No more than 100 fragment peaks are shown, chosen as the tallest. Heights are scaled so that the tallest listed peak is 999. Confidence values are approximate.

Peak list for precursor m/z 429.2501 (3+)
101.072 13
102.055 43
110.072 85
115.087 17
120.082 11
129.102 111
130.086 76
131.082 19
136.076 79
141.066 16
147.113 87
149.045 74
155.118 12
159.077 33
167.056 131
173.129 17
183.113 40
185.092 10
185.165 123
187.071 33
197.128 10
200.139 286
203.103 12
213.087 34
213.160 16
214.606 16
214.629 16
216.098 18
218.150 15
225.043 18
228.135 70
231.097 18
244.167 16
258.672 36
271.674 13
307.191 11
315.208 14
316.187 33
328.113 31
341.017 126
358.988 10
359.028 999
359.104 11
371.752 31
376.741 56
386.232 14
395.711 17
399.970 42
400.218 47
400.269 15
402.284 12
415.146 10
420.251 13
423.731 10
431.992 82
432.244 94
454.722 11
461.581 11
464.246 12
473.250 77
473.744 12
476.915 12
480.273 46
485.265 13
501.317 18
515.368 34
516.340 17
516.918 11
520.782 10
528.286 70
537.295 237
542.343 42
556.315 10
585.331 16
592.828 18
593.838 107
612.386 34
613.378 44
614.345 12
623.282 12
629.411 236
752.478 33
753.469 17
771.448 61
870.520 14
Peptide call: VLNTNIDGRRK
Confidence in the match: 0.99
Chemical formula: C53H96N20O17
Theoretical neutral mass: 1284.7262 Da
Intensity explained: 21%
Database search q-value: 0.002
Order taken from the database: T4-I6, G8-R10
Assignments:
537.295,y9 2+
185.165,a2
129.102,y1-H2O
593.838,y10 2+
147.113,y1
130.086,y1-NH3
528.286,y9-H2O 2+
480.273,y8 2+
258.672,y4 2+
316.187,y5 2+
516.340,y4
213.160,b2
Likely interfering peptide: ADTEVSAAAARPK (3+, m/z 429.56): b2 187.071, y2 244.167, y3 400.269, y5 542.343, y6 613.378, y8 771.448, y9 870.520

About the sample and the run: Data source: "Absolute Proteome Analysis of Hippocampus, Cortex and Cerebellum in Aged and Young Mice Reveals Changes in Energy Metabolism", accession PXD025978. The sample under study is from Mus musculus. Conditions of this sample: strain: C57BL/10J; extract: SDS lysate, MED FASP LysC and trypsin digest. Cleavage enzyme: trypsin. Mass spectrometer Q Exactive HF, fragmentation HCD.